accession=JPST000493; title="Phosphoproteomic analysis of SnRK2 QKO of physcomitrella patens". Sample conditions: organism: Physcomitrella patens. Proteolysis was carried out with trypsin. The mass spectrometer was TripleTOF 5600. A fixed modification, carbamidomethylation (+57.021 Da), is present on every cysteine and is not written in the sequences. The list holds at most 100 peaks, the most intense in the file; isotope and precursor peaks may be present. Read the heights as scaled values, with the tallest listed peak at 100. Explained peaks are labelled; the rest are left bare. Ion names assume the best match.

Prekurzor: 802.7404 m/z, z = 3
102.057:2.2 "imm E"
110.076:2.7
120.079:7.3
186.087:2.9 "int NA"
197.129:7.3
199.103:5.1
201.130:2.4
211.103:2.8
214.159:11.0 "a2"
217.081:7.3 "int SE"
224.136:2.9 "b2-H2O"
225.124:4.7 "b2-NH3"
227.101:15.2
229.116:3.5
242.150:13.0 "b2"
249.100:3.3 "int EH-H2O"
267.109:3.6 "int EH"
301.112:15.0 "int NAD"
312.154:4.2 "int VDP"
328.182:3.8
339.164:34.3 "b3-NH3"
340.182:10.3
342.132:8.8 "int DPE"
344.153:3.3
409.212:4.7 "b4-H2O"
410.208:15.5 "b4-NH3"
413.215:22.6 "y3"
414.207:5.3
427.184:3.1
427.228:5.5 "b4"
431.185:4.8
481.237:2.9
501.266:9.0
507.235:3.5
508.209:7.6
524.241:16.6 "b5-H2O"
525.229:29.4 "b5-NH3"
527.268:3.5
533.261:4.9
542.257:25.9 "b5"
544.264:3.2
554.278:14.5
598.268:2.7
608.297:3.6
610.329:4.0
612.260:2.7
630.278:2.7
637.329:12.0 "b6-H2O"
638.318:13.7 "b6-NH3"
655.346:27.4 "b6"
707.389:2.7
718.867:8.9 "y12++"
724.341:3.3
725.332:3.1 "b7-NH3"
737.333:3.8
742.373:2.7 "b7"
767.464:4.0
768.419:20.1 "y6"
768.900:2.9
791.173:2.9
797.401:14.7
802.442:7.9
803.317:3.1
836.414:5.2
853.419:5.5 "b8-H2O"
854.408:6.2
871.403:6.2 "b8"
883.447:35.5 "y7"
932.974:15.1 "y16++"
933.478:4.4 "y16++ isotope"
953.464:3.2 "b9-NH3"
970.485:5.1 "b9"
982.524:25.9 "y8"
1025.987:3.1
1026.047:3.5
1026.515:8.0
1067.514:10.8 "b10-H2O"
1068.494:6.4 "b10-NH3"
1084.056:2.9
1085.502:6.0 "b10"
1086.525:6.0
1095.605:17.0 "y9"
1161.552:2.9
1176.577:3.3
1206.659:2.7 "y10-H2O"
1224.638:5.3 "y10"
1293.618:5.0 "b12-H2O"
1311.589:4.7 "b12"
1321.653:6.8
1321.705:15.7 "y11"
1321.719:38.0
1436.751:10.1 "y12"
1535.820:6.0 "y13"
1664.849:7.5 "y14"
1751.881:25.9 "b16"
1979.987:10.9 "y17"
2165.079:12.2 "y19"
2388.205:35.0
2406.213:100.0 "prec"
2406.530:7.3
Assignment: QLNADISEVDPEIVDIIEHEK [99%]
Modifications: none
Molecular formula: C104H168N26O39
Theoretical neutral mass: 2405.1962 Da
Precursor error: +1.3 ppm
Explained intensity: 68%
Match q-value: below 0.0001
Precursor neutral mass: 2405.199 Da
Order taken from the database: Q1-L2, N3-A4, I17-E18, H19-K21